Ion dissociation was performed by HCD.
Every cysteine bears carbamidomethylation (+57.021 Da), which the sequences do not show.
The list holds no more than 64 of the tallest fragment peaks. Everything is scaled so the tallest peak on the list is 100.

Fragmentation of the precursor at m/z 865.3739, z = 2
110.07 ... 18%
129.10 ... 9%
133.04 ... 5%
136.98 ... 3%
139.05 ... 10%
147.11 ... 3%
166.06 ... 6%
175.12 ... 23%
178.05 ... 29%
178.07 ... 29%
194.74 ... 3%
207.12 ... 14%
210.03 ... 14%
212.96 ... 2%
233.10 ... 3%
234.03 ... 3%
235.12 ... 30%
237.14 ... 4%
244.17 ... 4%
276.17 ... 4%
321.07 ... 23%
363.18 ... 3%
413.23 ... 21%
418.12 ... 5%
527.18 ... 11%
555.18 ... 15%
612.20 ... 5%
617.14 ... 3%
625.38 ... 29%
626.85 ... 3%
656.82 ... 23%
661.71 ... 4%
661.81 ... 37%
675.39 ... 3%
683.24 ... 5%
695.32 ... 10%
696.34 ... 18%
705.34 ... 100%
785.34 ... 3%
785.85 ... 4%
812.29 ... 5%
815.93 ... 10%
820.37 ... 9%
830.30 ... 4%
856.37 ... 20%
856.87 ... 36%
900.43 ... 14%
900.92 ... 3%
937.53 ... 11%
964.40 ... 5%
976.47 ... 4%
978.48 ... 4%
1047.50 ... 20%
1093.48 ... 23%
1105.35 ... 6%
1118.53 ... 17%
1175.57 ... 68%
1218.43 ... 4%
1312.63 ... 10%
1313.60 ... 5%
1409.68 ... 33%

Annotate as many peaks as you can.
110.07 [immonium H]; 133.04 [a_1]; 175.12 [y_1]; 207.12 [PH-28 internal]; 235.12 [PH internal]; 237.14 [VH internal]; 276.17 [y_2]; 321.07 [b_2]; 363.18 [PHGA internal]; 413.23 [y_3]; 418.12 [b_3]; 527.18 [a_4]; 555.18 [b_4]; 612.20 [b_5]; 625.38 [y_5]; 656.82 [y_11^2]; 683.24 [b_6]; 696.34 [y_12-18^2]; 705.34 [y_12^2]; 812.29 [b_7-18]; 830.30 [b_7]; 856.37 [precursor-18^2]; 856.87 [precursor-17^2]; 900.43 [y_7]; 1047.50 [y_8]; 1105.35 [b_9]; 1118.53 [y_9]; 1175.57 [y_10]; 1218.43 [b_10]; 1312.63 [y_11]; 1409.68 [y_12]

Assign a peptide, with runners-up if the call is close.
CCPHGAFCDLVHTR
P(correct): 99%
Not ruled out: none

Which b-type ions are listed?
b2, b3, b4, b5, b6, b7, b9 and b10.

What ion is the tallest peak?
For m/z 705.34, the assignment is y_12^2: the last 12 residues (PHGAFCDLVHTR), charge 2+.

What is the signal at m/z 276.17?
m/z 276.17 is identified as y_2, representing the last 2 residues (TR), charge 1+.

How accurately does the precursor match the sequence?
Computed m/z 865.3714, giving +2.9 ppm error.